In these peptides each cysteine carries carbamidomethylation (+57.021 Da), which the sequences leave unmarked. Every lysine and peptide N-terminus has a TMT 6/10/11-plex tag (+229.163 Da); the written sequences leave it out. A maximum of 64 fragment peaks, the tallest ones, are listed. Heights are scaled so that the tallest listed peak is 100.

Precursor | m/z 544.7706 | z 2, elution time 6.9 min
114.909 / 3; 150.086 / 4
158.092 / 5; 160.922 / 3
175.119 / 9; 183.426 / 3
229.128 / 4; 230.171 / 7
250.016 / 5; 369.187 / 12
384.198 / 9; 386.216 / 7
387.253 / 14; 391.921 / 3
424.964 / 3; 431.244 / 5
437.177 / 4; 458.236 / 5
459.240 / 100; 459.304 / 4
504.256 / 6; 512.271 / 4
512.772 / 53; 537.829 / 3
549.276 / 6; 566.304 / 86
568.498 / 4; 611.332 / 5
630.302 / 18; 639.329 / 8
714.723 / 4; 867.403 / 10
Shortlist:
1) GGDPM[+15.9949]PNR, highly likely, 85%
Molecular formula: C41[13C]4H74N13[15N]O15S | Calculated monoisotopic mass: 1087.5283 Da | Mass error: -1.5 ppm | Bond coverage: 3 of 7 | Neutral mass: 1087.527 Da
Peak annotations: 459.240 is b3; 566.304 is y5-CH4SO; 512.772 is precursor-CH4SO++; 630.302 is y5; 369.187 is y3-NH3; 175.119 is y1; 639.329 is b5-CH4SO; 230.171 is tag ion; 386.216 is y3; 431.244 is a3; 158.092 is y1-NH3

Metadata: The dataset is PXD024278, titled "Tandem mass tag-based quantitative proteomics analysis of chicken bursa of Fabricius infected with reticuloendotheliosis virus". Species sampled: Gallus gallus. Sample conditions: strain: specific-pathogen-free chicken; material: bursa of Fabricius; fraction: 5. Protease: trypsin. Instrument: Q Exactive Plus; fragmentation: HCD.